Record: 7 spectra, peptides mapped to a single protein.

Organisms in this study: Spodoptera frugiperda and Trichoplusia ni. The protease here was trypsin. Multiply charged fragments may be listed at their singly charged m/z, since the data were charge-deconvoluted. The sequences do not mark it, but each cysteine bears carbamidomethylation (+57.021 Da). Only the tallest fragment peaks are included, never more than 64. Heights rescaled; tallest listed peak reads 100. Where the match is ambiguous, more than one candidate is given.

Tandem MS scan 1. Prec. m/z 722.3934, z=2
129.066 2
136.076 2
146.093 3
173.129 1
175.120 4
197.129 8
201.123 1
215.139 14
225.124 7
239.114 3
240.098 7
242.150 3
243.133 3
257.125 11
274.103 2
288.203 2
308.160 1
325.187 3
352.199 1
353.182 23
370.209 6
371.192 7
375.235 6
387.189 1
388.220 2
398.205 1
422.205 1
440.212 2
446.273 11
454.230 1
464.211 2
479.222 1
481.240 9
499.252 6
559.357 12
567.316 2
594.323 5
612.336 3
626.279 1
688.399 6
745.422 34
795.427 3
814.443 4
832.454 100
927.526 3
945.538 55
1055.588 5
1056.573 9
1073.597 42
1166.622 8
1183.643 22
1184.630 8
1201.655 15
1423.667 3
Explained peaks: 173.129 -> internal-LS-28, 175.120 -> y_1, 201.123 -> internal-LS, 215.139 -> a_2, 225.124 -> b_2-18, 242.150 -> internal-IQ, 243.133 -> b_2, 257.125 -> internal-QQ, 274.103 -> internal-SGE, 288.203 -> y_2, 353.182 -> b_3-18, 370.209 -> internal-IQQ, 371.192 -> b_3, 375.235 -> y_3, 387.189 -> internal-LSGE, 446.273 -> y_4, 481.240 -> b_4-18, 499.252 -> b_4, 559.357 -> y_5, 594.323 -> b_5-18, 612.336 -> b_5, 688.399 -> y_6, 745.422 -> y_7, 814.443 -> y_8-18, 832.454 -> y_8, 927.526 -> y_9-18, 945.538 -> y_9, 1055.588 -> y_10-18, 1056.573 -> y_10-17, 1073.597 -> y_10, 1183.643 -> y_11-18, 1184.630 -> y_11-17, 1201.655 -> y_11
Leading candidate: EIQQLSGEIASLR (0.99)

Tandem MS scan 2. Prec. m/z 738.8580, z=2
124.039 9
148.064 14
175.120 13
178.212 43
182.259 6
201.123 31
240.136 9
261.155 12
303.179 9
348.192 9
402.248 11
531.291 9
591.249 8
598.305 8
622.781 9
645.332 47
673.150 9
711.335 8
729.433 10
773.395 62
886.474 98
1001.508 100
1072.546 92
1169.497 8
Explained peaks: 175.120 -> y_1, 201.123 -> b_2, 240.136 -> b_3-18, 303.179 -> y_2, 402.248 -> y_3, 531.291 -> y_4, 591.249 -> b_6, 645.332 -> y_5, 773.395 -> y_6, 886.474 -> y_7, 1001.508 -> y_8, 1072.546 -> y_9
Leading candidate: LSGM[+15.9949]ADLQNEVQR (0.99)

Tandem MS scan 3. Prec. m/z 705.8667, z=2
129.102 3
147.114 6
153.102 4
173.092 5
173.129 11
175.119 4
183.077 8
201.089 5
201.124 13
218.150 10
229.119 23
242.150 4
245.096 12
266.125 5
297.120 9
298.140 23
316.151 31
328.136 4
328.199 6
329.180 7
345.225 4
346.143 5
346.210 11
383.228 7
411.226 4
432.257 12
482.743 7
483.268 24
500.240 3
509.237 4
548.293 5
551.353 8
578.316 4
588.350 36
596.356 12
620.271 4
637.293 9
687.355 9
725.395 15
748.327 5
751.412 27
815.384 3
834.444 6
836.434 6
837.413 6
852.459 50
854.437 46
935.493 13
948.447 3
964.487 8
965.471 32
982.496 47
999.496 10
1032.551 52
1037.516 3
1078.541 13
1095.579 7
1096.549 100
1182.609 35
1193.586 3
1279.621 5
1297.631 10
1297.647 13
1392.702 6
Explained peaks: 129.102 -> y_1-18, 147.114 -> y_1, 201.124 -> a_2, 218.150 -> y_2, 229.119 -> b_2, 242.150 -> internal-LQ, 266.125 -> internal-HQ, 298.140 -> b_3-18, 316.151 -> b_3, 328.199 -> y_3-18, 329.180 -> y_3-17, 346.210 -> y_3, 411.226 -> b_4-18, 482.743 -> y_8-18^2, 483.268 -> y_4, 509.237 -> internal-EELH, 548.293 -> y_9^2, 596.356 -> y_5, 725.395 -> y_6, 815.384 -> b_7, 836.434 -> y_7-18, 837.413 -> y_7-17, 854.437 -> y_7, 964.487 -> y_8-18, 965.471 -> y_8-17, 982.496 -> y_8, 1095.579 -> y_9, 1182.609 -> y_10, 1193.586 -> b_10, 1279.621 -> y_11-18, 1297.631 -> y_11
Leading candidate: IDSLQEELHQAK (0.99)

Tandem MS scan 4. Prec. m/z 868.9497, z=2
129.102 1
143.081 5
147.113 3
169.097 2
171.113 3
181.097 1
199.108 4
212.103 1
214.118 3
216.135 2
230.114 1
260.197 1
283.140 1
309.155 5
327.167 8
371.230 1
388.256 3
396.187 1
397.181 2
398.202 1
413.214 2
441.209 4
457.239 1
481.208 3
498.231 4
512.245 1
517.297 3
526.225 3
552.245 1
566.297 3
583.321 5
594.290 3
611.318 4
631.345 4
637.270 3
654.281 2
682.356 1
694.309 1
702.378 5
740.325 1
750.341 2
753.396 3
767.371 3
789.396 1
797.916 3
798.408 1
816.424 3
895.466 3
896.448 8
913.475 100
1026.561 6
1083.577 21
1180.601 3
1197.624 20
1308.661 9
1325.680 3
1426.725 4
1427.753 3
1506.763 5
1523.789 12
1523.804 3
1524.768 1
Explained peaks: 129.102 -> y_1-18, 143.081 -> b_2, 147.113 -> y_1, 169.097 -> internal-AP, 171.113 -> internal-GL, 181.097 -> internal-PT-18, 199.108 -> internal-PT, 212.103 -> internal-PN, 214.118 -> b_3, 230.114 -> internal-TQ, 260.197 -> y_2, 283.140 -> internal-PNA, 309.155 -> internal-PTQ-18, 327.167 -> internal-PTQ, 371.230 -> y_3-17, 388.256 -> y_3, 397.181 -> internal-PNAN, 398.202 -> internal-APTQ, 413.214 -> internal-QNGL, 441.209 -> internal-PTQN, 457.239 -> y_8^2, 498.231 -> internal-PTQNG, 517.297 -> y_4, 526.225 -> internal-PNANE, 611.318 -> internal-PTQNGL, 631.345 -> y_5, 654.281 -> internal-PNANEQ, 694.309 -> b_8-17, 702.378 -> y_6, 753.396 -> y_14-18^2, 789.396 -> y_15-17^2, 797.916 -> y_15^2, 798.408 -> y_7-18, 816.424 -> y_7, 895.466 -> y_8-18, 896.448 -> y_8-17, 913.475 -> y_8, 1026.561 -> y_9, 1083.577 -> y_10, 1180.601 -> y_11-17, 1197.624 -> y_11, 1308.661 -> y_12-17, 1325.680 -> y_12, 1426.725 -> y_13, 1506.763 -> y_14-17, 1523.789 -> y_14
Leading candidate: AAAPTQNGLPNANEQLK (0.99)

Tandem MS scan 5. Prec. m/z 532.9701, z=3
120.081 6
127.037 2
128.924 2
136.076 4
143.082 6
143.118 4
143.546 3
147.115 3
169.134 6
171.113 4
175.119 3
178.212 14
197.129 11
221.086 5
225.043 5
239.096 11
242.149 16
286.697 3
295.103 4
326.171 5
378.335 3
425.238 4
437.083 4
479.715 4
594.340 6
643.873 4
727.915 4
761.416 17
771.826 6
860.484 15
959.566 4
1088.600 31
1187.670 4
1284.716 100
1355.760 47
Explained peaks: 143.082 -> b_2, 143.118 -> internal-AV-28, 169.134 -> internal-PV-28, 171.113 -> internal-AV, 175.119 -> y_1, 197.129 -> internal-PV, 242.149 -> b_3, 326.171 -> internal-PVE, 425.238 -> internal-PVEV, 594.340 -> y_10^2, 727.915 -> y_13^2, 761.416 -> y_6, 860.484 -> y_7, 959.566 -> y_8, 1088.600 -> y_9, 1187.670 -> y_10, 1284.716 -> y_11, 1355.760 -> y_12
Leading candidate: AAVAPVEVVKEEVTR (0.99)

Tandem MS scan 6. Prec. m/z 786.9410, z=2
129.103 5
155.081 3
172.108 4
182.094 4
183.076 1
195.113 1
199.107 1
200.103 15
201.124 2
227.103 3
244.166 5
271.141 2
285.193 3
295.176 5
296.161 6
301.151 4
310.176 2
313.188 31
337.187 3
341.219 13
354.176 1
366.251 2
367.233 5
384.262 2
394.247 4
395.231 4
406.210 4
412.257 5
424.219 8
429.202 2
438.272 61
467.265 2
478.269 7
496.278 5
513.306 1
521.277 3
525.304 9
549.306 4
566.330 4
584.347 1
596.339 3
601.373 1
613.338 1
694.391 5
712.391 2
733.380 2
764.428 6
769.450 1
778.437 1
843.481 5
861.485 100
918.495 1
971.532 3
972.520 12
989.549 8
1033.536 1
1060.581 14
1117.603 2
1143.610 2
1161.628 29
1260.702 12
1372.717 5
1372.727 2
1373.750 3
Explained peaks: 129.103 -> y_1-18, 172.108 -> a_2, 182.094 -> b_2-18, 183.076 -> b_2-17, 195.113 -> internal-PP, 200.103 -> b_2, 201.124 -> internal-VT, 244.166 -> y_2, 285.193 -> a_3, 295.176 -> b_3-18, 296.161 -> b_3-17, 301.151 -> internal-TAQ, 313.188 -> b_3, 337.187 -> internal-PPAA, 341.219 -> y_3, 384.262 -> a_4, 394.247 -> b_4-18, 395.231 -> b_4-17, 412.257 -> b_4, 424.219 -> internal-PPAAS, 438.272 -> y_4, 496.278 -> b_5-17, 513.306 -> b_5, 521.277 -> internal-PPAASP, 525.304 -> y_5, 566.330 -> b_6-18, 584.347 -> b_6, 596.339 -> y_6, 694.391 -> b_7-18, 764.428 -> y_8, 843.481 -> y_9-18, 861.485 -> y_9, 971.532 -> y_10-18, 972.520 -> y_10-17, 989.549 -> y_10, 1060.581 -> y_11, 1117.603 -> b_12-18, 1143.610 -> y_12-18, 1161.628 -> y_12, 1260.702 -> y_13
Leading candidate: QALVTAQPPAASPPPK (0.99)

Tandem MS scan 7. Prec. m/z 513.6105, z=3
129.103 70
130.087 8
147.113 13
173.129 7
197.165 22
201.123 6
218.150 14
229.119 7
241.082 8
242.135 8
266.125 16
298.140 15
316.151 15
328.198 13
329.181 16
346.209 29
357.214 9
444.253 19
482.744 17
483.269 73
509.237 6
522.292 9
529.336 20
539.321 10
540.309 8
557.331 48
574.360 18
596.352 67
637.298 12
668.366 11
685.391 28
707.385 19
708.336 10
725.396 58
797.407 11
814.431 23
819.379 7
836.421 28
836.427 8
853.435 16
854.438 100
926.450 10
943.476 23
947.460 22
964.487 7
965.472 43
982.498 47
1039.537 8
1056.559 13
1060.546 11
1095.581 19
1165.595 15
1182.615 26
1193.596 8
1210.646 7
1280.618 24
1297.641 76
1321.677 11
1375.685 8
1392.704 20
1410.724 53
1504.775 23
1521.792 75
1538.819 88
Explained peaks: 129.103 -> y_1-18, 130.087 -> y_1-17, 147.113 -> y_1, 201.123 -> y_2-17, 218.150 -> y_2, 229.119 -> internal-ID, 242.135 -> y_4^2, 266.125 -> internal-HQ, 298.140 -> internal-IDS-18, 316.151 -> internal-IDS, 328.198 -> y_3-18, 329.181 -> y_3-17, 346.209 -> y_3, 357.214 -> b_3, 482.744 -> y_8-18^2, 483.269 -> y_4, 509.237 -> internal-EELH, 529.336 -> a_5, 539.321 -> b_5-18, 540.309 -> b_5-17, 557.331 -> b_5, 596.352 -> y_5, 668.366 -> b_6-17, 685.391 -> b_6, 707.385 -> y_6-18, 725.396 -> y_6, 797.407 -> b_7-17, 814.431 -> b_7, 836.427 -> y_7-18, 854.438 -> y_7, 926.450 -> b_8-17, 943.476 -> b_8, 964.487 -> y_8-18, 965.472 -> y_8-17, 982.498 -> y_8, 1039.537 -> b_9-17, 1056.559 -> b_9, 1095.581 -> y_9, 1165.595 -> y_10-17, 1182.615 -> y_10, 1280.618 -> y_11-17, 1297.641 -> y_11, 1321.677 -> b_11, 1375.685 -> b_12-17, 1392.704 -> b_12, 1410.724 -> y_12, 1538.819 -> precursor
Leading candidate: KIDSLQEELHQAK (0.99)

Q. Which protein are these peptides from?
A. Ribosome-binding protein 1-like isoform X1 (LOC113504836, A0A7E5WSG9, Trichoplusia ni).

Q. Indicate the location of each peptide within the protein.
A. AAVAPVEVVKEEVTR (217-231), QALVTAQPPAASPPPK (285-300), LSGMADLQNEVQR (566-578), EIQQLSGEIASLR (600-612), AAAPTQNGLPNANEQLK (630-646), KIDSLQEELHQAK (889-901), IDSLQEELHQAK (890-901).

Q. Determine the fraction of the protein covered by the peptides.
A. Together they cover 87 out of 944 residues (9%).